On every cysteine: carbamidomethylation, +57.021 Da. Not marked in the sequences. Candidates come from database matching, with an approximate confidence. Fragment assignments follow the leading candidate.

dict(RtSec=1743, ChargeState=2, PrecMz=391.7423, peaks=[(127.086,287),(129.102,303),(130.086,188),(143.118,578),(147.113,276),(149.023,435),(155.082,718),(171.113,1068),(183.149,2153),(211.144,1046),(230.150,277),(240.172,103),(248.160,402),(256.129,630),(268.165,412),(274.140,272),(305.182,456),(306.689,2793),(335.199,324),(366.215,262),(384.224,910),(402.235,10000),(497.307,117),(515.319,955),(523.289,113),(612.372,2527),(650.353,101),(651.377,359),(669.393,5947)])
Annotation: int. GP-CO = 127.086; y1-H2O = 129.102; y1-NH3 = 130.086; a2 = 143.118; y1 = 147.113; int. GP = 155.082; b2 = 171.113; int. PL-CO = 183.149; int. PL = 211.144; y2-H2O = 230.150; a3 = 240.172; y2 = 248.160; int. PGT = 256.129; b3 = 268.165; y3 = 305.182; y6 2+ = 306.689; y7 2+ = 335.199; y4-H2O = 384.224; y4 = 402.235; y5-H2O = 497.307; y5 = 515.319; y6 = 612.372; y7-H2O = 651.377; y7 = 669.393
Possible sequences: {"IGPLPGTK": 0.99}
PTMs: none | Molecular formula: C36H63N9O10 | Calculated monoisotopic mass: 781.4698 Da | Error: +0.3 ppm | Matched intensity: 97% | Organism: Homo sapiens | Order not shown by the fragments: none

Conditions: Species: Homo sapiens. Digestion protease: trypsin. The fragments were produced by HCD.